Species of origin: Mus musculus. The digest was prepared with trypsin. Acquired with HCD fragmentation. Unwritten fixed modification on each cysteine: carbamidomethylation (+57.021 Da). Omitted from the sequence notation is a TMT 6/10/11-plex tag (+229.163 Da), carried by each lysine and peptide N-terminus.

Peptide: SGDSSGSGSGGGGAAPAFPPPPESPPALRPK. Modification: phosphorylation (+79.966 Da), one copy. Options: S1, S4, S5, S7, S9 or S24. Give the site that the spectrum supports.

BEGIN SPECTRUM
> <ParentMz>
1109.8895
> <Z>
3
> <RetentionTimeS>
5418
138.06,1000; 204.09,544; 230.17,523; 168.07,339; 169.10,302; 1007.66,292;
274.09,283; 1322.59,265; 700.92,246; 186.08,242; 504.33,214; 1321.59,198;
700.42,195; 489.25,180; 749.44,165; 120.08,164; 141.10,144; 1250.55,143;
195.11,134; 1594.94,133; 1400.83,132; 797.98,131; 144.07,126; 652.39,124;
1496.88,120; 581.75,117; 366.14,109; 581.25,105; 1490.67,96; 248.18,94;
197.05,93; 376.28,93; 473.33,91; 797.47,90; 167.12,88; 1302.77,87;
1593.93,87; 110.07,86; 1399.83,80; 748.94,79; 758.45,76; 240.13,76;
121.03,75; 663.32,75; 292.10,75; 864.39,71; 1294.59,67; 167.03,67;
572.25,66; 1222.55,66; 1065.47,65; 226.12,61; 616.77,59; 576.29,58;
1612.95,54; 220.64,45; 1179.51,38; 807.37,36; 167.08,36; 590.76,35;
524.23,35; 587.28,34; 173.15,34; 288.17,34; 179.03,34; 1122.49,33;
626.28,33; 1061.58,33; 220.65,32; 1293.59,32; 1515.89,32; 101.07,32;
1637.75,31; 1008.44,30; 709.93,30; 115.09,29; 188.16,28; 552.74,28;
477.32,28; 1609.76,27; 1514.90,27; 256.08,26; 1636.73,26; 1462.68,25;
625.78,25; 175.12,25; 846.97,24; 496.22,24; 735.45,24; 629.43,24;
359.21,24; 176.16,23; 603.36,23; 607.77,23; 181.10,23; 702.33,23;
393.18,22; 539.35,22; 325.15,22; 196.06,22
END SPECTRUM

Fits S24, not S9: b11 at 1065.47, b14 at 1250.55 and b15 at 1321.59. A modification at S24 accounts for b8 at 864.39, b14 at 1250.55 and b15 at 1321.59, whereas one at S7 does not. S24 fits b5 at 663.32, b14 at 1250.55 and b15 at 1321.59; the alternative, S5, fails to. The modification sits at S24, so the peptide is SGDSSGSGSGGGGAAPAFPPPPES(+79.97)PPALRPK.

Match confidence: 0.99
Fragment assignments: 376.28 is y1, 473.33 is y2, 629.43 is y3, 1007.66 is y7, 504.33 is y7++, 489.25 is b3, 576.29 is b4, 663.32 is b5, 807.37 is b7, 864.39 is b8, 1008.44 is b10, 1065.47 is b11, 1122.49 is b12, 1179.51 is b13, 1250.55 is b14, 1321.59 is b15, 1636.73 is b18, 603.36 is y9-H3PO4++, 1302.77 is y10-H3PO4, 1399.83 is y11-H3PO4, 700.42 is y11-H3PO4++, 1496.88 is y12-H3PO4, 748.94 is y12-H3PO4++, 1593.93 is y13-H3PO4, 797.47 is y13-H3PO4++, 702.33 is b6-H2O, 1222.55 is a14, 1293.59 is a15, 240.13 is int AAP, 120.08 is F immonium, 230.17 is tag ion, 700.92 is y11-H3PO4++ isotope, 797.98 is y13-H3PO4++ isotope, 1322.59 is b15 isotope, 1400.83 is y11-H3PO4 isotope, 1594.94 is y13-H3PO4 isotope, 1637.75 is b18 isotope